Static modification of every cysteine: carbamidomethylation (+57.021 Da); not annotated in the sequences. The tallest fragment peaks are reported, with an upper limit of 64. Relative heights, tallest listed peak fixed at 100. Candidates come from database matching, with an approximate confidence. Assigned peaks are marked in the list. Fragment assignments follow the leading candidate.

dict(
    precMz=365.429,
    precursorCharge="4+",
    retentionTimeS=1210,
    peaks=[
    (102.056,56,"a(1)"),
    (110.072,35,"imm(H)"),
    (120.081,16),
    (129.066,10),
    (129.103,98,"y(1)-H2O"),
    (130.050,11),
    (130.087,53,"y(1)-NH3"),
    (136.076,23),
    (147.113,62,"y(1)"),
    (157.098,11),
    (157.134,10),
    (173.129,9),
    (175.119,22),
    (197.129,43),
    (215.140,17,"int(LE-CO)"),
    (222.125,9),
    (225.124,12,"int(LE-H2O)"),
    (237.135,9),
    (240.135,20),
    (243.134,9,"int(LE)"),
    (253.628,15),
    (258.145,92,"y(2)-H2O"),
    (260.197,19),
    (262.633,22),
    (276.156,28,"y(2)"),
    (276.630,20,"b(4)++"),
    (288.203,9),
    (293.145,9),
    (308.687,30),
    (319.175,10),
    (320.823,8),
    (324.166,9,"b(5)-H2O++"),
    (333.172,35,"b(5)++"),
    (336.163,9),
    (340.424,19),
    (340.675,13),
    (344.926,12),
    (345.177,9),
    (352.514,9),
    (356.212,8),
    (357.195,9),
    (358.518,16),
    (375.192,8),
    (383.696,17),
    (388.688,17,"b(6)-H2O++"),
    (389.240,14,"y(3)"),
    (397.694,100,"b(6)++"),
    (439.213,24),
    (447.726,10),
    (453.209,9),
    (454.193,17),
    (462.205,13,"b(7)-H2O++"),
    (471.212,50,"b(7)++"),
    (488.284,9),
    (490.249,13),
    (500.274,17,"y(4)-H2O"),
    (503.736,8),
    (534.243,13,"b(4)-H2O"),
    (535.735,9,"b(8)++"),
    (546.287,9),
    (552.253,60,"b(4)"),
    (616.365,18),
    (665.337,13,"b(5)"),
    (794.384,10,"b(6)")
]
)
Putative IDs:
1. EREHLEM(+15.99)ELEK: 99%
Modified residues: oxidation on M7; Molecular formula: C60H99N17O23S; Monoisotopic mass: 1457.6820 Da; Share of listed intensity explained: 60%; Observed mass: 1457.687 Da; Order not fixed by the main ion series: E1-H4

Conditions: The material is from Mus musculus. Streptavidin bead pull-down of biotinylated proteins from TurboID-MFN2 expressing cells; LC-MS/MS on Q Exactive. Recorded for this sample: strain: B16F10; material: cells; genotype: stable expression of TurboID-MFN2; extract: streptavidin pull-down of biotinylated proteins. Enzymatic digestion was performed using trypsin. Setup: Q Exactive, HCD.